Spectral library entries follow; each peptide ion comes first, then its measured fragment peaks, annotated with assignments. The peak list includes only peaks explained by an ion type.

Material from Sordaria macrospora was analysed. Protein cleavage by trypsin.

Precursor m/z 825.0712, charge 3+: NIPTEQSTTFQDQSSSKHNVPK
181.098  6 int. PT-H2O
199.108  10 int. PT
200.139  100 a2
226.155  7 y2-H2O
228.134  16 b2
244.165  51 y2
310.140  10 int. PTE-H2O
328.150  6 int. PTE
351.176  2 int. HNV
456.209  14 int. PTEQ
457.276  6 y4
543.243  5 int. PTEQS
594.336  10 y5
809.460  2 y7
895.934  6 y16++
1015.494  2 y18-H2O++
1024.479  3 y18++
1075.000  3 y19++
1226.616  8 y11
1354.673  3 y12
1501.720  15 y13
1703.830  9 y15
1901.883  17 y17-NH3
2228.046  20 y20-H2O
Chance of being right: 99%